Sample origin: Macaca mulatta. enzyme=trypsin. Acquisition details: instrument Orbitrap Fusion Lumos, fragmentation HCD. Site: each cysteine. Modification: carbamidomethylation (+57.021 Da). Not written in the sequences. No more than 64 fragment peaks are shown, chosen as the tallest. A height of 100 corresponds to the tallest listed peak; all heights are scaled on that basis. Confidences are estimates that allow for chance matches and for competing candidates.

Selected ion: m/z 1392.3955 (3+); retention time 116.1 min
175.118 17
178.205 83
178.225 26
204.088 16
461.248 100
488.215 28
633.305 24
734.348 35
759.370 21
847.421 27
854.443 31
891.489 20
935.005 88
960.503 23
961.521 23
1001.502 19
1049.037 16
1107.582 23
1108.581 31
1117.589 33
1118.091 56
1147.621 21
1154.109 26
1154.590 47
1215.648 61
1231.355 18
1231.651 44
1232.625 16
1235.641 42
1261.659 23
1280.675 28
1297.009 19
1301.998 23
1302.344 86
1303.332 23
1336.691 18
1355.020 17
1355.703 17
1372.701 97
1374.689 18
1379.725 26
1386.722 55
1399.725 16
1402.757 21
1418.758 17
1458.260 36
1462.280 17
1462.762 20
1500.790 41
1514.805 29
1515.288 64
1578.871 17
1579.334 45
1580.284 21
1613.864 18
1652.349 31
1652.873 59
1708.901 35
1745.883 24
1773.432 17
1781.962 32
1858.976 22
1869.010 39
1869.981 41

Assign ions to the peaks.
y_1 +R (175.118) | y_4 +TQG (461.248) | y_6 +GD (633.305) | y_7 +T (734.348) | y_8 +L (847.421) | y_9 +L (960.503) | y_10 +F (1107.582) | y_11 +Q (1235.641) | y_12 +H (1372.701) | y_13 +K (1500.790) | y_14 +I (1613.864) | y_16 +PA (1781.962) | y_16^2 (891.489) | y_17 +S (1869.010) | y_17^2 (935.005) | y_20^2 +HLD (1117.589) | y_22^2 +PV (1215.648) | y_25^2 +AQE (1379.725) | y_28^2 +NGV (1514.805) | y_30^2 +FK (1652.349) | y_31^2 +L (1708.901) | b_7 (759.370) | b_10 +LFK (1147.621) | b_11 +N (1261.659) | b_16 (1745.883) | b_21^2 (1154.109) | y_20-H2O^2 (1108.581) | b_8-H2O (854.443) | b_9-H2O (1001.502) | b_13-H2O (1399.725) | b_27-NH3^2 (1462.280) | parent-NH3^3 (1386.722) | int. PDFQ (488.215) | y_20^2 iso1 (1118.091)

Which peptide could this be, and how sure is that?
LGTPDFQLFKNGVAQEPVHLDSPAIKHQFLLTGDTQGR
Estimated confidence: confident, 99%